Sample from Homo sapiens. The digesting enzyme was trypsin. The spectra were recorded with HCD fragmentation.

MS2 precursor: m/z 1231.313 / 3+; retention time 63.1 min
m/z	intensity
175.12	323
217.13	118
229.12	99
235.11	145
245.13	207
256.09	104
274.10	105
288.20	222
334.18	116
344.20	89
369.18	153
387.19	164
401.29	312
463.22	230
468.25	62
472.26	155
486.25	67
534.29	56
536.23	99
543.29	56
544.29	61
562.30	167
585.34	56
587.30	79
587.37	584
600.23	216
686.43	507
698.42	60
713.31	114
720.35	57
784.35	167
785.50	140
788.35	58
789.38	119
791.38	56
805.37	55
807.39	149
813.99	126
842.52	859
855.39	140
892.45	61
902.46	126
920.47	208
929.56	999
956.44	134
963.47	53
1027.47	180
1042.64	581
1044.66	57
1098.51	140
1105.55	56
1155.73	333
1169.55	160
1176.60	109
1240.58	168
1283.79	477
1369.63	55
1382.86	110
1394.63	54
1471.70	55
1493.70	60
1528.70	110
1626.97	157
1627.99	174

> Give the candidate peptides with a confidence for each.
* DGTLVTGYLSEEEVLDTENPFVQLLSGVVWLIR (99%)

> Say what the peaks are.
175.12 y1+ | 288.20 y2+ | 401.29 y3+ | 587.37 y4+ | 686.43 y5+ | 785.50 y6+ | 842.52 y7+ | 929.56 y8+ | 1042.64 y9+ | 1155.73 y10+ | 1283.79 y11+ | 1382.86 y12+ | 1626.97 y14+ | 813.99 y14++ | 274.10 b3+ | 387.19 b4+ | 486.25 b5+ | 587.30 b6+ | 807.39 b8+ | 920.47 b9+ | 1394.63 b13+ | 1493.70 b14+ | 256.09 b3-H2O+ | 369.18 b4-H2O+ | 468.25 b5-H2O+ | 789.38 b8-H2O+ | 902.46 b9-H2O+ | 217.13 internal PF-CO | 229.12 internal EV | 245.13 internal PF | 334.18 internal GYL | 344.20 internal PFV | 472.26 internal PFVQ | 585.34 internal PFVQL | 1627.99 y14+ isotope

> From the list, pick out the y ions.
y1, y2, y3, y4, y5, y6, y7, y8, y9, y10, y11, y12 and y14.